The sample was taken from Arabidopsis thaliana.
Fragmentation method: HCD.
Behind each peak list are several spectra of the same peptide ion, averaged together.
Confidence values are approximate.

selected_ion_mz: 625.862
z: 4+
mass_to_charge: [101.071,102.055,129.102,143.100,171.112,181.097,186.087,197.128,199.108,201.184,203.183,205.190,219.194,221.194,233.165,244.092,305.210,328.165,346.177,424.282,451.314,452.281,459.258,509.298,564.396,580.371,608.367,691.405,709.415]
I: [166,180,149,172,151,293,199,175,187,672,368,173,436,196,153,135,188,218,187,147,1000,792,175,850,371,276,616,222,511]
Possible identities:
  [iTRAQ8plex]-FGVTPTFLVNADQLEIK[iTRAQ8plex], probability 90%
Modified residues: an iTRAQ 8-plex tag on the N-terminus and an iTRAQ 8-plex tag on K17
Formula: C102[13C]14H186N26[15N]2O32
Theoretical neutral mass: 2499.4198 Da
Share of listed intensity explained: 73%
Cleavages seen: 6 of 16
Residues the ladder does not order: P5-E15
Ion assignments: 451.31 -> y1, 564.40 -> y2, 452.28 -> b1, 509.30 -> b2, 608.37 -> b3, 709.42 -> b4, 691.41 -> b4-H2O, 424.28 -> a1, 580.37 -> a3, 171.11 -> internal-TP-CO, 181.10 -> internal-TP-H2O, 186.09 -> internal-NA, 199.11 -> internal-TP, 244.09 -> internal-DQ, 328.17 -> internal-PTF-H2O, 346.18 -> internal-PTF, 459.26 -> internal-PTFL, 101.07 -> imm Q, 102.06 -> imm E, 305.21 -> cleaved tag